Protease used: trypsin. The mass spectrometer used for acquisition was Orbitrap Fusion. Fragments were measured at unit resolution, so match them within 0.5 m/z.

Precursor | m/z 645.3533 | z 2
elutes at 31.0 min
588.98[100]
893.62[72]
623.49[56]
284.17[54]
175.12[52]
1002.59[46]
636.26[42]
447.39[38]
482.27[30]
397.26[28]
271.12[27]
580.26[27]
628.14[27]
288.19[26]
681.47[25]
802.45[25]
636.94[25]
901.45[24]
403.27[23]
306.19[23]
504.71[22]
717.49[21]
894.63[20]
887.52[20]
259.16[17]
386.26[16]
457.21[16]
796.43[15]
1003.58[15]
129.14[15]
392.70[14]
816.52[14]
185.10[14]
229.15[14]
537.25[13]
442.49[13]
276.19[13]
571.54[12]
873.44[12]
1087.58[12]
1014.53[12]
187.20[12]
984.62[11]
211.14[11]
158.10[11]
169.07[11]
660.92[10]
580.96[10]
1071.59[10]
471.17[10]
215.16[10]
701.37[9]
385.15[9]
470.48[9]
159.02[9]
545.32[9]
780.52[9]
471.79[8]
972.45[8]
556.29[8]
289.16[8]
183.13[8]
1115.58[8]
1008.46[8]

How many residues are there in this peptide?
11 amino acid residues.

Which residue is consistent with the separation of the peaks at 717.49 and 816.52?
Measured gap 99.03 versus residue mass 99.07: a match to valine (V).

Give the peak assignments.
y(1) = 175.12 | y(2) = 276.19 | y(6) = 717.49 | y(7) = 816.52 | y(8) = 887.52 | y(9) = 1002.59 | b(2) = 288.19 | b(3) = 403.27 | b(6) = 701.37 | b(7) = 802.45 | b(8) = 901.45 | b(9) = 1014.53 | b(10) = 1115.58 | y(1)-17 = 158.10 | y(2)-17 = 259.16 | y(9)-18 = 984.62 | b(2)-17 = 271.12 | b(3)-18 = 385.15 | b(3)-17 = 386.26 | b(4)-17 = 457.21 | b(5)-17 = 556.29 | a(5) = 545.32 | a(10) = 1087.58 | p-18(2+) = 636.26 | y(9) iso1 = 1003.58

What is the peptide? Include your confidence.
MRDAVQTVITR
Probability correct: 99%

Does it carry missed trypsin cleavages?
1, namely after R2.